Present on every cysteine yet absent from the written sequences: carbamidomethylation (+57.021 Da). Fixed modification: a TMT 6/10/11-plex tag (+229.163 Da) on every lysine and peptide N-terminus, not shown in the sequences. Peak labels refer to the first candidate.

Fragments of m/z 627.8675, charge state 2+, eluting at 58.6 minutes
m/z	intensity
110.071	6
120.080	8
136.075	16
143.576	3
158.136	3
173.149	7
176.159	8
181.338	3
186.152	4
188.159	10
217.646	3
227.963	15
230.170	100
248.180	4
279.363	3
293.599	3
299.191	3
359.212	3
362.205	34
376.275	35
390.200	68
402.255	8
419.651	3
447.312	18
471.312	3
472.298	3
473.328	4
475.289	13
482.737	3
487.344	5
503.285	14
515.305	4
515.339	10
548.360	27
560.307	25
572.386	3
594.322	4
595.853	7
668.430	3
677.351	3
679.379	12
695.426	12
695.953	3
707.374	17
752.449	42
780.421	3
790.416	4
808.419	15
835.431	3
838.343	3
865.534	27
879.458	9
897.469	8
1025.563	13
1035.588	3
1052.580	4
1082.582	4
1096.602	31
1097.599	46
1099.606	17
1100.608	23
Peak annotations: 376.28 (y1), 447.31 (y2), 548.36 (y3), 695.43 (y4), 752.45 (y5), 865.53 (y6), 390.20 (b1), 503.29 (b2), 560.31 (b3), 707.37 (b4), 808.42 (b5), 879.46 (b6), 790.42 (b5-18), 362.21 (a1), 475.29 (a2), 679.38 (a4), 780.42 (a5), 120.08 (immonium F), 230.17 (tag ion)
Suggested sequence: CIGFTAK [very high]
PTMs: only the fixed ones
Observed mass: 1253.720 Da
Termini: one end was not made by the enzyme

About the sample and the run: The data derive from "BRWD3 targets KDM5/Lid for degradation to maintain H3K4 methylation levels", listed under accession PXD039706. The sample under study is from Drosophila melanogaster. Recorded for this sample: material: embryos; time: 18-24 h after egg laying; extract: anti-HA immunoprecipitation; mixed conditions: BRWD3-HA IP and Oregon-R control IP, 3 replicates each. Enzyme used for proteolysis: trypsin. For these measurements the instrument was Orbitrap Fusion and fragmentation was done by HCD.